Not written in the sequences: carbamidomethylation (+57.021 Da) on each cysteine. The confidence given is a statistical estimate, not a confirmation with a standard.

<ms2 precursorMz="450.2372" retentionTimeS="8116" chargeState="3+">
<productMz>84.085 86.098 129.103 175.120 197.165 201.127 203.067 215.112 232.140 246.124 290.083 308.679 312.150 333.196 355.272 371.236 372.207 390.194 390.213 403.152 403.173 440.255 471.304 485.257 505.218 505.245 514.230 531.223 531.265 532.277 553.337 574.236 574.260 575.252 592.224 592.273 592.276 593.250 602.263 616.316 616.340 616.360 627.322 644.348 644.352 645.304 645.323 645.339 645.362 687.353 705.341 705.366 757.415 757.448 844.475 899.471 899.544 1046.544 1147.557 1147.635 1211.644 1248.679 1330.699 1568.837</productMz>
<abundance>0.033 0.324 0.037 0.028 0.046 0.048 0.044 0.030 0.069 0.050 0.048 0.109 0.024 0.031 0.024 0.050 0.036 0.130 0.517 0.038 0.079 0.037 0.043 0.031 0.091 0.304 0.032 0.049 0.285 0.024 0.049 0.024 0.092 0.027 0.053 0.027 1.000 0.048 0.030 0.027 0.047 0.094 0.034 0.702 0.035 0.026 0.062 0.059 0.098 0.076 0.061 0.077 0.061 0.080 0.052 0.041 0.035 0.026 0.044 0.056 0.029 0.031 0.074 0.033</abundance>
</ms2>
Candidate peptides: {"KLECILSDGTGR": "confident"}
Calculated mass: 1347.6816 Da
Error: +6.0 ppm
Precursor neutral mass: 1347.690 Da
Residues the ladder does not order: K1-E3
Annotated peaks:
86.10,immonium L/I
175.12,y_1
201.13,int LS
203.07,int SD
215.11,y_2-17
232.14,y_2
290.08,int EC
333.20,y_3
371.24,b_3
372.21,y_4-18
390.21,y_4
403.17,int LEC
505.25,y_5
514.23,b_4-17
531.27,b_4
532.28,b_4 iso1
574.26,y_6-18
575.25,y_6-17
592.27,y_6
616.36,a_5
627.32,b_5-17
644.35,b_5
687.35,y_7-18
705.34,y_7
757.42,b_6
844.48,b_7

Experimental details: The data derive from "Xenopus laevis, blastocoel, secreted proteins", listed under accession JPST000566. Origin (species): Xenopus laevis. enzyme=trypsin.